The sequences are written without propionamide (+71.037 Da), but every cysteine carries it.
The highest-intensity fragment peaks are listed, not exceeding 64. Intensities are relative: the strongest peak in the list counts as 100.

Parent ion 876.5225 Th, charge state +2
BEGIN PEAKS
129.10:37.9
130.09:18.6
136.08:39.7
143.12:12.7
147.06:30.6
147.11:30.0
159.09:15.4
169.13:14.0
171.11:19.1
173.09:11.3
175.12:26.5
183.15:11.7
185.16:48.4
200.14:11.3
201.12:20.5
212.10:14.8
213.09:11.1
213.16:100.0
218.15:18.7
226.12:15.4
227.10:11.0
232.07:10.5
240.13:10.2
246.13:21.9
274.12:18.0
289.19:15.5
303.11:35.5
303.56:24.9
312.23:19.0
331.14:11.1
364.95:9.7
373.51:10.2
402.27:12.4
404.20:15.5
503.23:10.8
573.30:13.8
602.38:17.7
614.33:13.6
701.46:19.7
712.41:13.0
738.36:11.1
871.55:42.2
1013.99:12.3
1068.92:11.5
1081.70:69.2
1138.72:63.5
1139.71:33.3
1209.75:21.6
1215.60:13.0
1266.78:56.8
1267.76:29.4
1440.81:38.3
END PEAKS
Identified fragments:
213.16,b2
1081.70,y11
1138.72,y12
1266.78,y14
185.16,a2
871.55,y9
1440.81,y15
129.10,y1-H2O
303.11,internal-CGA
147.11,y1
246.13,internal-VC-CO
1209.75,y13
201.12,y2-NH3
701.46,y7
171.11,internal-IG
312.23,b3
218.15,y2
130.09,y1-NH3
274.12,internal-VC
602.38,y6
289.19,y3
226.12,internal-AGP
614.33,b6
712.41,y15-NH3++
143.12,internal-IG-CO
402.27,y4
200.14,y2-H2O
331.14,internal-VCG
232.07,internal-CG
Interpretation: VLVCGAGPIGLVSLLAAK (high)
Mods: only the fixed ones
Theoretical neutral mass: 1751.0379 Da
Precursor error: -4.3 ppm
Share of listed intensity explained: 68%
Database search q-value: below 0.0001
From protein: Sorbitol dehydrogenase (SORD, Q58D31)
Position in protein: 175-192
Taxon: Bos taurus
Residues whose order the peaks leave open: V1-L2, P8-I9, G10-L11, S13-L14

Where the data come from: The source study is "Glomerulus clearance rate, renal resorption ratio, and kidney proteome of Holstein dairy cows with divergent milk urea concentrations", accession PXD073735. Organism of origin: Bos taurus. Experimental condition: strain: German Holstein; material: kidney cortex and medulla; medium: total mixed ration, 15% crude protein. Cleaved with trypsin. The mass spectrometer was Q Exactive HF.